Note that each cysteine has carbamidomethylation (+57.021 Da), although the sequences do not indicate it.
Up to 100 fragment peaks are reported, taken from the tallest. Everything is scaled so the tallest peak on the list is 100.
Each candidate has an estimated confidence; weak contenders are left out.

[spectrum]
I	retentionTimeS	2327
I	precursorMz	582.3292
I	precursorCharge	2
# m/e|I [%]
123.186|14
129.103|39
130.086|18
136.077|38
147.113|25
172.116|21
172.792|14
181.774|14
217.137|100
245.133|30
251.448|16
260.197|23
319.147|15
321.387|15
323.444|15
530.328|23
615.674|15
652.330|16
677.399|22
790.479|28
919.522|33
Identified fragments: y1 +K at 147.113, y2 +I at 260.197, y5 +GNV at 530.328, y6 +F at 677.399, y7 +I at 790.479, y8 +E at 919.522, b2 +ML at 245.133, y1-H2O at 129.103, y1-NH3 at 130.086, a2 at 217.137
Peptide call: MLEIFGNVIK
Certainty: very strong, 99%
PTMs: none
Monoisotopic mass: 1162.6420 Da
Error: +1.6 ppm
Explained intensity: 64%
Backbone bonds with an ion: 6 of 9
Measured neutral mass: 1162.644 Da

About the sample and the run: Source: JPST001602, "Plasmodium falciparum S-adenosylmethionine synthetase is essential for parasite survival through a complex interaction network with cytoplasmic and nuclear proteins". Sample details: organism: Plasmodium falciparum; strain: NF54; extract: streptavidin pull-down of biotinylated proteins; method: nanoLC-MS/MS Orbitrap Exploris 480 DDA positive mode. The digestion used trypsin. The spectra were recorded with HCD fragmentation.